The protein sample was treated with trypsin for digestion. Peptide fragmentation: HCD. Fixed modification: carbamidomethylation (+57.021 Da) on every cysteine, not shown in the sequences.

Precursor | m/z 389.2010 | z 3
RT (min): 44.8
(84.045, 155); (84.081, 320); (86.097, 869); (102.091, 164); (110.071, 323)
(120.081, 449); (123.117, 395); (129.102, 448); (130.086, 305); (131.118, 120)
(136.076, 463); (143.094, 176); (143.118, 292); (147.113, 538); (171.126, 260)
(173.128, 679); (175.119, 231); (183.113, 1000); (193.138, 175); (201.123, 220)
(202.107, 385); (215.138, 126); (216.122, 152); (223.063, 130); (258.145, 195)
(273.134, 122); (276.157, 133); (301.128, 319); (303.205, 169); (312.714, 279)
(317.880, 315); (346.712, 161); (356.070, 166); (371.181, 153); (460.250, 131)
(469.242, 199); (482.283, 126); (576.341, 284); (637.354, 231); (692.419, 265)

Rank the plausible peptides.
EVYHFTLEK
P(correct): 99%

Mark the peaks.
84.05	immonium E-H2O
84.08	immonium K-NH3
86.10	immonium L/I
110.07	immonium H
120.08	immonium F
129.10	y1-H2O
130.09	y1-NH3
136.08	immonium Y
147.11	y1
201.12	a2
258.15	y2-H2O
276.16	y2
469.24	y7++
637.35	y5

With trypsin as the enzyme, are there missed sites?
Zero.

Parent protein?
COP9 signalosome complex subunit 4 (Cops4, O88544), residues 83 to 91.